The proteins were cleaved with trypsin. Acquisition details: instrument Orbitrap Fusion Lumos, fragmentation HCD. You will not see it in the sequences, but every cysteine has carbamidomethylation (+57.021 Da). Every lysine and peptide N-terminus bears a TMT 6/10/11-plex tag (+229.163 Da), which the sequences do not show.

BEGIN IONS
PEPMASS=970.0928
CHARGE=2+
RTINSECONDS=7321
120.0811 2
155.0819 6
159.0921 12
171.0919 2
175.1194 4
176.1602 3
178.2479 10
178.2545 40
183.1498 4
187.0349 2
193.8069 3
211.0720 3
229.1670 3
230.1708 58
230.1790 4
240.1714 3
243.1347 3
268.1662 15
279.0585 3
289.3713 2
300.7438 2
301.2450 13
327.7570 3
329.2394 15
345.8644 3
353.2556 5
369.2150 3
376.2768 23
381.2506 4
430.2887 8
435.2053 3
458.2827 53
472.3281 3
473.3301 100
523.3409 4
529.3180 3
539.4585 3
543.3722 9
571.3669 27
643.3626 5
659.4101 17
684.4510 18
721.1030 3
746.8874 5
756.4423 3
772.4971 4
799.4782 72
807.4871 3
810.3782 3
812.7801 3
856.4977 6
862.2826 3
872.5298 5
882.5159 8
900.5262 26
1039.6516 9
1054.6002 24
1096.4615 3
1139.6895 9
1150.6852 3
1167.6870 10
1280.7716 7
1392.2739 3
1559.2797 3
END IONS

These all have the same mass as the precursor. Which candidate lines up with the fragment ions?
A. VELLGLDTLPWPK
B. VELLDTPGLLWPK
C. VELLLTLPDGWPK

Candidate B: VELLDTPGLLWPK. Matching the b and y ions to the spectrum gives 8 for A, 14 for B and 8 for C.

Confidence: 99%
What each peak is: [(155.0819, "internal PG"), (159.0921, "immonium W"), (230.1708, "whole tag"), (243.1347, "internal EL"), (268.1662, "internal PGL"), (301.2450, "a1"), (329.2394, "b1"), (369.2150, "internal TPGL"), (376.2768, "y1"), (381.2506, "internal PGLL"), (430.2887, "a2"), (458.2827, "b2"), (473.3301, "y2"), (543.3722, "a3"), (571.3669, "b3"), (659.4101, "y3"), (684.4510, "b4"), (772.4971, "y4"), (799.4782, "b5"), (872.5298, "a6"), (882.5159, "b6-H2O"), (900.5262, "b6"), (1039.6516, "y7"), (1054.6002, "b8"), (1139.6895, "a9"), (1167.6870, "b9"), (1280.7716, "b10")]